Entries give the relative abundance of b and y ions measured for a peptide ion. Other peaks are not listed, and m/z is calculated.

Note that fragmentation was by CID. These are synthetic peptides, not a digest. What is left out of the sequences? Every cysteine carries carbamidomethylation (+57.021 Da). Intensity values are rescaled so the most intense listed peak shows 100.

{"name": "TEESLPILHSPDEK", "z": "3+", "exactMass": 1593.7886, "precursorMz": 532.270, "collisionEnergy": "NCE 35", "MZ": [231.098,244.621,276.155,288.137,356.667,360.140,391.182,413.209,447.172,469.751,488.235,510.772,518.277,554.288,560.256,574.819,575.267,618.335,660.328,682.856,712.326,724.849,747.378,770.393,825.410,883.477,938.494,1035.547,1107.568], "height": [14.83,0.08,6.28,0.16,0.69,2.82,0.06,0.82,0.77,0.24,0.78,0.81,11.43,0.07,1.73,4.72,4.72,18.95,8.73,100.00,1.15,0.29,3.51,0.45,0.51,0.21,0.05,0.41,0.13], "ion": ["b(2)","y(4) 2+","y(2)","y(5) 2+","y(6) 2+","b(3)","y(3)","y(7) 2+","b(4)","y(8) 2+","y(4)","b(9) 2+","y(9) 2+","b(10) 2+","b(5)","y(10) 2+","y(5)","y(11) 2+","b(12) 2+","y(12) 2+","y(6)","b(13) 2+","y(13) 2+","b(7)","y(7)","b(8)","y(8)","y(9)","b(10)"]}

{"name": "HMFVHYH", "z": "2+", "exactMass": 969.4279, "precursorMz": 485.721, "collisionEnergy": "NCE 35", "MZ": [156.077,258.125,269.107,319.140,326.655,351.672,408.187,416.175,417.192,456.199,515.244,555.267,652.302,702.336,815.366,833.376], "height": [28.91,0.11,52.29,29.59,7.56,0.17,4.46,9.48,47.78,13.16,13.89,16.32,33.28,100.00,82.86,50.34], "ion": ["y(1)","b(4) 2+","b(2)","y(2)","b(5) 2+","y(5) 2+","b(6) 2+","b(3)","y(6) 2+","y(3)","b(4)","y(4)","b(5)","y(5)","b(6)","y(6)"]}

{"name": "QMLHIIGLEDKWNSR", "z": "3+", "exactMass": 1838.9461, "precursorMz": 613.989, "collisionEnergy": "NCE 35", "MZ": [175.119,260.106,262.151,281.640,312.170,345.688,373.190,376.194,397.223,403.201,453.765,467.723,510.249,518.286,524.265,552.775,562.273,623.333,665.859,690.368,732.887,734.389,736.417,789.909,790.931,793.439,805.395,833.424,856.451,906.523,934.438,1035.566,1047.522,1104.543,1150.593,1217.627,1278.688,1330.711,1580.854], "height": [1.18,9.58,5.75,3.27,1.28,55.96,10.78,19.51,1.20,70.21,2.52,8.50,7.02,6.43,7.40,63.87,87.70,6.62,75.83,11.19,6.09,67.48,6.95,6.09,100.00,6.17,17.20,8.31,12.99,3.15,7.09,5.89,2.25,5.42,2.62,0.53,0.45,0.17,0.23], "ion": ["y(1)","b(2)","y(2)","y(4) 2+","b(5) 2+","y(5) 2+","b(3)","y(3)","b(7) 2+","y(6) 2+","b(8) 2+","y(7) 2+","b(4)","b(9) 2+","y(8) 2+","y(9) 2+","y(4)","b(5)","y(11) 2+","y(5)","b(12) 2+","y(12) 2+","b(6)","b(13) 2+","y(13) 2+","b(7)","y(6)","b(14) 2+","y(14) 2+","b(8)","y(7)","b(9)","y(8)","y(9)","b(10)","y(10)","b(11)","y(11)","y(13)"]}

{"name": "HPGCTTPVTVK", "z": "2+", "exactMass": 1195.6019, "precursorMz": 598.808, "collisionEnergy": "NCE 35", "MZ": [235.119,246.181,272.179,277.113,292.140,347.229,376.163,425.697,446.297,452.171,453.242,525.755,530.279,543.350,553.219,644.398,654.266,745.445,751.319,850.388,905.476,951.435,962.498,1050.504,1059.550], "height": [33.37,1.27,0.31,0.13,0.41,2.59,0.19,0.85,0.21,0.75,2.64,1.33,100.00,3.32,0.84,0.93,0.97,1.75,0.33,2.06,5.10,0.94,66.26,3.80,5.74], "ion": ["b(2)","y(2)","y(5) 2+","b(5) 2+","b(3)","y(3)","b(7) 2+","b(8) 2+","y(4)","b(4)","y(8) 2+","b(10) 2+","y(10) 2+","y(5)","b(5)","y(6)","b(6)","y(7)","b(7)","b(8)","y(8)","b(9)","y(9)","b(10)","y(10)"]}

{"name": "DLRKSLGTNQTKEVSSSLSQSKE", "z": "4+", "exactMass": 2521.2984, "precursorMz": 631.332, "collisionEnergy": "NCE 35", "MZ": [193.113,229.118,238.482,246.127,257.161,276.155,289.643,291.171,329.186,346.185,357.219,363.187,371.872,385.219,405.554,433.217,436.253,448.253,470.575,476.733,491.246,491.267,493.275,513.262,513.314,524.290,526.267,551.276,553.300,557.304,578.278,582.311,584.958,590.788,600.346,607.828,641.660,649.016,654.836,670.671,671.875,678.027,691.362,705.360,713.369,713.430,720.713,736.397,749.724,765.403,769.389,770.452,778.394,785.931,792.422,826.410,829.447,865.426,871.500,872.963,876.934,905.445,916.479,952.458,973.021,985.543,1005.503,1016.537,1051.527,1069.550,1080.566,1113.601,1124.082,1147.601,1180.569,1204.143,1214.649,1308.664,1342.744,1409.712,1471.786], "height": [0.24,3.04,1.78,0.97,2.54,8.67,4.34,0.63,2.28,5.60,6.23,15.37,2.97,5.76,3.65,3.54,5.69,2.25,5.17,8.47,20.08,20.08,7.70,8.50,8.50,25.98,8.47,7.47,21.46,20.65,100.00,23.29,14.06,51.90,35.69,30.27,3.34,19.64,9.18,5.54,28.05,12.89,34.52,13.83,12.18,12.18,12.17,16.28,30.54,18.38,8.30,10.85,26.98,31.62,78.08,10.77,27.47,25.22,6.72,21.67,8.29,7.71,31.49,19.56,21.37,3.13,1.17,6.42,4.14,0.90,5.45,2.16,5.29,0.29,2.44,0.23,0.09,0.25,0.06,0.06,0.12], "ion": ["b(3) 2+","b(2)","b(6) 3+","y(4) 2+","b(4) 2+","y(2)","y(5) 2+","b(8) 3+","b(9) 3+","y(6) 2+","b(6) 2+","y(3)","b(10) 3+","b(3)","b(11) 3+","y(8) 2+","b(8) 2+","b(12) 3+","y(13) 3+","y(9) 2+","y(4)","b(13) 3+","b(9) 2+","y(14) 3+","b(4)","b(14) 3+","y(10) 2+","y(15) 3+","b(15) 3+","b(10) 2+","y(5)","b(16) 3+","y(16) 3+","y(11) 2+","b(5)","b(11) 2+","y(18) 3+","b(18) 3+","y(12) 2+","y(19) 3+","b(12) 2+","b(19) 3+","y(6)","y(13) 2+","y(20) 3+","b(6)","b(20) 3+","b(13) 2+","b(21) 3+","y(21) 3+","y(14) 2+","b(7)","y(7)","b(14) 2+","b(22) 3+","y(15) 2+","b(15) 2+","y(8)","b(8)","b(16) 2+","y(16) 2+","y(17) 2+","b(17) 2+","y(9)","b(18) 2+","b(9)","y(19) 2+","b(19) 2+","y(10)","y(20) 2+","b(20) 2+","b(10)","b(21) 2+","y(21) 2+","y(11)","y(22) 2+","b(11)","y(12)","b(12)","y(13)","b(13)"]}

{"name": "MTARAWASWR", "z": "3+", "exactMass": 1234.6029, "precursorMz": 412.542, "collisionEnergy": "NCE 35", "MZ": [175.119,181.103,224.619,230.620,233.095,260.137,266.139,353.177,359.179,361.198,394.697,438.213,448.230,460.234,466.746,502.265,519.267,531.253,531.271,552.789,705.347,717.350,776.384,788.387,875.419,932.485], "height": [1.09,0.17,2.34,0.42,9.86,1.43,0.37,1.25,7.20,2.96,6.79,0.86,11.08,0.64,2.33,59.81,9.58,2.33,2.33,100.00,0.39,1.26,0.19,0.67,0.13,0.03], "ion": ["y(1)","y(2) 2+","y(3) 2+","b(4) 2+","b(2)","y(4) 2+","b(5) 2+","y(5) 2+","b(6) 2+","y(2)","b(7) 2+","b(8) 2+","y(3)","b(4)","y(7) 2+","y(8) 2+","y(4)","b(9) 2+","b(5)","y(9) 2+","y(5)","b(6)","y(6)","b(7)","b(8)","y(7)"]}

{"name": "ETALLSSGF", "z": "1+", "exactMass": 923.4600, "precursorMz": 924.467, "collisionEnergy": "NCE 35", "MZ": [302.135,310.140,397.172,415.219,510.256,528.303,615.335,623.340,694.377,702.367,759.388,795.425], "height": [2.33,3.22,35.84,12.27,100.00,64.75,27.49,23.96,16.08,34.57,56.74,1.98], "ion": ["b(3)","y(3)","y(4)","b(4)","y(5)","b(5)","b(6)","y(6)","y(7)","b(7)","b(8)","y(8)"]}